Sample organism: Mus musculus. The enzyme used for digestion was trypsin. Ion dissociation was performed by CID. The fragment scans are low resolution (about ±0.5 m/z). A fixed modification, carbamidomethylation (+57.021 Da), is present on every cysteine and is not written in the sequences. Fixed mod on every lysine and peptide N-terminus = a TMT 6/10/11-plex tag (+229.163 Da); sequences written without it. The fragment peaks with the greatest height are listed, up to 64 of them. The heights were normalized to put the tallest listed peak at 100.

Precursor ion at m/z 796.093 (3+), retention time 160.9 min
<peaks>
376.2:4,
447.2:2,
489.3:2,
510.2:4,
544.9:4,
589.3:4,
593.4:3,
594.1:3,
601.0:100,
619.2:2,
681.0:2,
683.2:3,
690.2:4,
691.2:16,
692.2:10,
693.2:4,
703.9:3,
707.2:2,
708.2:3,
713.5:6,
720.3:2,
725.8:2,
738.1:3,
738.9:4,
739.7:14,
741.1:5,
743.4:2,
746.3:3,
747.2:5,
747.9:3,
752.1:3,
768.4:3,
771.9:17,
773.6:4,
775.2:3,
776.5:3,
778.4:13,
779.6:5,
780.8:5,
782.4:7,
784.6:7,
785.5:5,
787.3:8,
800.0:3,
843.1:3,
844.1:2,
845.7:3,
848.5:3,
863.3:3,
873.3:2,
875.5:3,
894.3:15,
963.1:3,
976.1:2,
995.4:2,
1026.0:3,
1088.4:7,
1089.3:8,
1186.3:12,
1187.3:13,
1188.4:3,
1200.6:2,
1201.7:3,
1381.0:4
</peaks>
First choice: ADLAPPS[+79.9663]PQPPMLAPFAK - almost certain, 99%
Modifications: phosphorylation on S7
Molecular formula: C102[13C]8H175N22[15N]2O30PS
Calculated monoisotopic mass: 2385.2573 Da
Explained intensity: 42%
Bond coverage: 7 of 17
Residues whose order the peaks leave open: A1-A4, P5-S7, P8-Q9, P10-M12, L13-A14, P15-F16
Annotation:
  376.2 y1
  447.2 y2
  544.9 b9-H3PO4^2
  593.4 b10-H3PO4^2
  601.0 y9^2
  691.2 y4
  707.2 b12-H3PO4^2
  713.5 y11^2
  863.3 b7-H3PO4
  875.5 y6
  894.3 y14^2
  1186.3 b9
  1200.6 y9